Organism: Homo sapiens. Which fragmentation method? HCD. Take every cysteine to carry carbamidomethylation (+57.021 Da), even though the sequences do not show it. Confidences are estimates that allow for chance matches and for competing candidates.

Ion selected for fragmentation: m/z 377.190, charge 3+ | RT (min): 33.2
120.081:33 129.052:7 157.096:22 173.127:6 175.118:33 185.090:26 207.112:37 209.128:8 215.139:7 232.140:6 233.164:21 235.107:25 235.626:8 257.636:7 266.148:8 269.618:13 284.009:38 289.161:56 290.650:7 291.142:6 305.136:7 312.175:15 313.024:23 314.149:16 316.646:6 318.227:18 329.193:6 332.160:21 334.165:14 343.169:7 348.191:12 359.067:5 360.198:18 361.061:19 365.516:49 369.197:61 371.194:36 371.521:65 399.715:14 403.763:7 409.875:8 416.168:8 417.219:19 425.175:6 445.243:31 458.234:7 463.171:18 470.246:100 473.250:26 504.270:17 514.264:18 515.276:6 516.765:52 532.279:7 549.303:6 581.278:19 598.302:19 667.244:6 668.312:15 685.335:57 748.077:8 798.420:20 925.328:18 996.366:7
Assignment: PSFLSQTGHGV
Est. probability: 99%
Competing matches: none found
Mods: none; Theoretical neutral mass: 1128.5564 Da; Share of listed intensity explained: 55%; Cleavages seen: 8 of 10; Organism: Homo sapiens; Precursor neutral mass: 1128.548 Da
Assignments: y5 at 470.246, precursor-17(3+) at 371.521, y4 at 369.197, y7 at 685.335, y10(2+) at 516.765, precursor-18(3+) at 371.194, imm. F at 120.081, b4 at 445.243, b2 at 185.090, y9(2+) at 473.250, a2 at 157.096, b3 at 332.160, y8 at 798.420, y6-17 at 581.278, y6 at 598.302, b5-18 at 514.264, b3-18 at 314.149, y3 at 312.175, y7-17 at 668.312, y8(2+) at 399.715, y7-18(2+) at 334.165, y5(2+) at 235.626, y6-18(2+) at 290.650, b5 at 532.279, y7(2+) at 343.169, y6-17(2+) at 291.142